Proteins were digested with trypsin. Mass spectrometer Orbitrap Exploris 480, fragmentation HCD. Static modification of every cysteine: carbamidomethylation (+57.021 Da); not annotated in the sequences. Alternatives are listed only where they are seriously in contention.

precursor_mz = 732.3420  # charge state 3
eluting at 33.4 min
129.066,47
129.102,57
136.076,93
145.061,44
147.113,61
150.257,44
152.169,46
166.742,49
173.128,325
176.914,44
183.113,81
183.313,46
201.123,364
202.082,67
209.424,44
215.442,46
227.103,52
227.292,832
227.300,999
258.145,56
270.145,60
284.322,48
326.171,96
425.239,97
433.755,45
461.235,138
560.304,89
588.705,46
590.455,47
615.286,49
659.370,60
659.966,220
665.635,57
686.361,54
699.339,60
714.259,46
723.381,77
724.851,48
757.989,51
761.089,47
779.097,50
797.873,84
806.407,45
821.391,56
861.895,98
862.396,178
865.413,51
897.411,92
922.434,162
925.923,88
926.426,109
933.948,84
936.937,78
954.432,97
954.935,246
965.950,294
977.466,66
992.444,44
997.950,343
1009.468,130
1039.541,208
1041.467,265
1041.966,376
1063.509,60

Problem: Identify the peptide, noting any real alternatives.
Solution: LSSGGAEM[Oxidation]FHVQEM[Oxidation]VVGQEK
How sure: 0.99

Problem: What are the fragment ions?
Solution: 129.102 -> y1-H2O, 147.113 -> y1, 173.128 -> a2, 183.113 -> b2-H2O, 201.123 -> b2, 202.082 -> int(SGG), 258.145 -> y2-H2O, 270.145 -> b3-H2O, 461.235 -> y4, 560.304 -> y5, 659.370 -> y6, 665.635 -> y18³⁺, 806.407 -> y7, 861.895 -> y14²⁺, 862.396 -> y14²⁺ 13C, 865.413 -> y15-CH4SO²⁺, 897.411 -> y15²⁺, 922.434 -> y17-CH4SO²⁺, 925.923 -> y16²⁺, 926.426 -> y16²⁺ 13C, 954.432 -> y17²⁺, 965.950 -> y18-CH4SO²⁺, 997.950 -> y18²⁺, 1009.468 -> y19-CH4SO²⁺, 1041.467 -> y19²⁺, 1041.966 -> y19²⁺ 13C, 1063.509 -> y9